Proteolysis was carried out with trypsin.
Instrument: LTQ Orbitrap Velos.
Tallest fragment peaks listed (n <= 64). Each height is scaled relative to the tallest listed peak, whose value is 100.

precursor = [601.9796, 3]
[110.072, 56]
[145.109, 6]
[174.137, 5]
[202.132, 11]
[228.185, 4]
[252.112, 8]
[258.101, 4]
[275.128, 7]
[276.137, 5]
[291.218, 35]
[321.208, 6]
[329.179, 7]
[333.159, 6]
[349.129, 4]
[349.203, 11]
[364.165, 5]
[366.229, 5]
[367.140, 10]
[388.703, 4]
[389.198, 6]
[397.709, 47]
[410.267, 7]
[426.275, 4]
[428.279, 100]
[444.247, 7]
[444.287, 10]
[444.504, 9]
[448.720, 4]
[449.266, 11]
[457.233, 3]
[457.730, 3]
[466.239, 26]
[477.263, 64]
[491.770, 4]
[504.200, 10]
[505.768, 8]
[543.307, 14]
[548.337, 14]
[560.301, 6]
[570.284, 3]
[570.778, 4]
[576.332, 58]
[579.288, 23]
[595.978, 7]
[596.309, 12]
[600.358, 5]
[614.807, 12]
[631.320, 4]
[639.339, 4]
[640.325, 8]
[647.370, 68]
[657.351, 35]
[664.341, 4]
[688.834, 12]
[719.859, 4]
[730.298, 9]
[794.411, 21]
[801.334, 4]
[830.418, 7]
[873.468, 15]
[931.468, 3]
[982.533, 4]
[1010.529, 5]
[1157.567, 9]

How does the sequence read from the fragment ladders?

The precursor is at m/z 601.9796, its charge is 3+, and its neutral mass is 1802.917 Da.

y series, reading in from the C-terminus, initial value water plus a proton (19.018):
y1 291.218: +272.200 = K(+144.10)
y2 428.279: +137.061 = H
y3 543.307: +115.028 = D
y4 657.351: +114.044 = N
y5 794.411: +137.060 = H
y6 931.468: +137.057 = H
y8 1157.567: +226.099 = a gap, perhaps E + P
From the last y ion to the whole peptide (MH+): 646.36 = a gap (residues unknown)

In the b series, reading runs from the N-terminus and begins at a proton (1.007):
b1 202.132: +201.125 = G with the terminal +144.10
b2 349.203: +147.071 = F
b3 477.263: +128.060 = Q
b4 576.332: +99.069 = V
b5 647.370: +71.038 = A
b7 873.468: +226.098 = a gap, perhaps E + P
b8 1010.529: +137.061 = H

These singly charged ions give only part of the sequence: (itraq4)-GFQVA[226.098 Da]HHNDHK(itraq4).

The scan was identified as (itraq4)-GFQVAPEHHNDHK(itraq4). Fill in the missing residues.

226.098 = PE (calculated 226.095)
The peptide's calculated mass is 1802.906 Da.

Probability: 0.99
Ion assignments:
* 291.218 = y1
* 428.279 = y2
* 543.307 = y3
* 657.351 = y4
* 329.179 = y4 2+
* 794.411 = y5
* 397.709 = y5 2+
* 931.468 = y6
* 466.239 = y6 2+
* 1157.567 = y8
* 579.288 = y8 2+
* 614.807 = y9 2+
* 664.341 = y10 2+
* 202.132 = b1
* 349.203 = b2
* 477.263 = b3
* 576.332 = b4
* 647.370 = b5
* 873.468 = b7
* 1010.529 = b8
* 505.768 = b8 2+
* 631.320 = b10 2+
* 688.834 = b11 2+
* 410.267 = y2-H2O
* 639.339 = y4-H2O
* 640.325 = y4-NH3
* 388.703 = y5-H2O 2+
* 389.198 = y5-NH3 2+
* 457.233 = y6-H2O 2+
* 457.730 = y6-NH3 2+
* 570.284 = y8-H2O 2+
* 570.778 = y8-NH3 2+
* 719.859 = y11-NH3 2+
* 174.137 = a1
* 321.208 = a2
* 449.266 = a3
* 548.337 = a4
* 982.533 = a8
* 595.978 = p-H2O 3+
* 596.309 = p-NH3 3+
* 252.112 = int. HN
* 275.128 = int. HH
* 276.137 = int. FQ
* 364.165 = int. PEH
* 367.140 = int. HND
* 504.200 = int. HHND
* 730.298 = int. PEHHND
* 110.072 = immonium H
* 145.109 = cleaved tag